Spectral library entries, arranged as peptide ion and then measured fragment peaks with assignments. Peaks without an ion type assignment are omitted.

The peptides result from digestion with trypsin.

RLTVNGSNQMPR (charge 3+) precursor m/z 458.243
175.120,60 <y1>
255.150,87 <y2-NH3>
353.223,62 <b3-H2O>
354.214,17 <b3-NH3>
371.247,69 <b3>
403.206,100 <y3>
442.315,56 <a4>
470.304,100 <b4>
531.276,37 <y4>
567.320,19 <b5-NH3>
584.362,38 <b5>
613.380,31 <a6>
628.288,20 <y5-NH3>
641.366,64 <b6>
645.305,50 <y5>
732.345,19 <y6>
772.346,12 <y7-NH3>
789.375,12 <y7>
824.433,12 <b8-H2O>
842.441,22 <b8>
953.466,12 <b9-NH3>
Match probability: 0.99

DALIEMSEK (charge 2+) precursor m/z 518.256
129.104,29 <y1-H2O>
130.090,23 <y1-NH3>
147.115,42 <y1>
159.080,89 <a2>
187.075,97 <b2>
258.152,55 <y2-H2O>
276.160,34 <y2>
282.152,14 <b3-H2O>
300.159,39 <b3>
345.177,21 <y3-H2O>
348.128,21 <internal-EMS>
363.189,100 <y3>
476.220,13 <y4-H2O>
494.227,76 <y4>
623.276,58 <y5>
736.357,58 <y6>
742.365,5 <b7-H2O>
831.441,5 <y7-H2O>
849.455,15 <y7>
Match probability: 0.99